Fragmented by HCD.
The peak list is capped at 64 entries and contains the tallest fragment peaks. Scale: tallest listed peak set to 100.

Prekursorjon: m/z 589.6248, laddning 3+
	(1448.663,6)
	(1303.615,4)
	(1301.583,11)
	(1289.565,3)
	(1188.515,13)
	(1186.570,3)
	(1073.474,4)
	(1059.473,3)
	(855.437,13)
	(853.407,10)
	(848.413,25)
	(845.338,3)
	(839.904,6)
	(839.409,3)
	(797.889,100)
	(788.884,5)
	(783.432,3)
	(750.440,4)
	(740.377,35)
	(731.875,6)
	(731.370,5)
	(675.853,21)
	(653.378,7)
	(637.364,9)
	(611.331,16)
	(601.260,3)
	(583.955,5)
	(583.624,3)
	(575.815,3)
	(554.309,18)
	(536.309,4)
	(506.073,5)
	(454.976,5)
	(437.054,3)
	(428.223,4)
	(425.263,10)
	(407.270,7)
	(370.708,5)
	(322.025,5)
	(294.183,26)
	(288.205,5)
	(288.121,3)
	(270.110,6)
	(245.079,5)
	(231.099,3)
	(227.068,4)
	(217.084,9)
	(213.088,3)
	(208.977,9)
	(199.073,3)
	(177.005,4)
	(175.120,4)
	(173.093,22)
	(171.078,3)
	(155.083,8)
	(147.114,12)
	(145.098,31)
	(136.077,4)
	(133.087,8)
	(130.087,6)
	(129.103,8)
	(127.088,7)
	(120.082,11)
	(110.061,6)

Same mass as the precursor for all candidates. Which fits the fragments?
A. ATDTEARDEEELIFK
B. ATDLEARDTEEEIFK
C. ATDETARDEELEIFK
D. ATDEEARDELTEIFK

Answer: D (ATDEEARDELTEIFK). Ion matches (b and y): 8 for A, 9 for B, 10 for C and 14 for D.

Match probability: 0.99
Peak identities: 120.082: imm. F | 129.103: y1-H2O | 130.087: y1-NH3 | 145.098: a2 | 147.114: y1 | 155.083: b2-H2O | 173.093: b2 | 199.073: int. TD-H2O | 213.088: int. TE-H2O | 217.084: int. TD | 227.068: int. DE-H2O | 231.099: int. TE | 245.079: int. DE | 270.110: b3-H2O | 288.121: b3 | 294.183: y2 | 407.270: y3 | 536.309: y4 | 575.815: y9^2 | 583.624: parent-H2O^3 | 583.955: parent-H2O^3+i | 611.331: y10^2 | 637.364: y5 | 675.853: y11^2 | 731.370: y12-H2O^2 | 731.875: y12-H2O^2+i | 740.377: y12^2 | 750.440: y6 | 788.884: y13-H2O^2 | 797.889: y13^2 | 839.409: y14-H2O^2 | 839.904: y14-NH3^2 | 848.413: y14^2